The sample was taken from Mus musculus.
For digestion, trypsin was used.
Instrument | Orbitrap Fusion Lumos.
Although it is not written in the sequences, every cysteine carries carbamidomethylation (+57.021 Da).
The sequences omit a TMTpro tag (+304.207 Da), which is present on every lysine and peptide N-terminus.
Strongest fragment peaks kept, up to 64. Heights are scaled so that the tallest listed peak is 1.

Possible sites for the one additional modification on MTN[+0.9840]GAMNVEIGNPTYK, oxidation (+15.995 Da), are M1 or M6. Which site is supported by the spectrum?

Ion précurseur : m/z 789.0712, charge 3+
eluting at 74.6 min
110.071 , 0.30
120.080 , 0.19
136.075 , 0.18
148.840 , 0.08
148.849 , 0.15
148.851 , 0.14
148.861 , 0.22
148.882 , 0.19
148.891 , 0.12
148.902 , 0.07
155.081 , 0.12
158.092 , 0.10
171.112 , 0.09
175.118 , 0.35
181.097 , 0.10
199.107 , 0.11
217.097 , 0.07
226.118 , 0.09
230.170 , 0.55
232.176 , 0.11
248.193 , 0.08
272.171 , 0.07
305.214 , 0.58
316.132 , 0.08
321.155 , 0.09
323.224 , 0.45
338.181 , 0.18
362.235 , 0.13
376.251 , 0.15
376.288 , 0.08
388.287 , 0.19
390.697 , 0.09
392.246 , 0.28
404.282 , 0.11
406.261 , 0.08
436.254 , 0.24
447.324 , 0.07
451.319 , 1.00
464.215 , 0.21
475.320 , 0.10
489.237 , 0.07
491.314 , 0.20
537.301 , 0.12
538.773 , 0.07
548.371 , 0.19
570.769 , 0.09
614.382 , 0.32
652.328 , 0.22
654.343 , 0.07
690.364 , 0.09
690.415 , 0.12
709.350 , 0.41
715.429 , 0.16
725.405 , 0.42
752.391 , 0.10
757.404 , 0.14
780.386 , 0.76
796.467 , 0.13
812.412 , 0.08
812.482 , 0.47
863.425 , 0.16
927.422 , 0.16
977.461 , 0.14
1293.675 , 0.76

The ions b1 at 436.254, b4 at 709.350 and b5 at 780.386 fit M6 and not M1. M6 carries the modification: MTN[+0.9840]GAM[+15.9949]NVEIGNPTYK.

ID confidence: 0.99
Annotated peaks:
mz,ion
451.319,y1
614.382,y2
715.429,y3
812.482,y4
436.254,b1
537.301,b2
652.328,b3
709.350,b4
780.386,b5
927.422,b6
863.425,b6-CH4SO
977.461,b7-CH4SO
752.391,a5
136.075,immonium Y
305.214,cleaved tag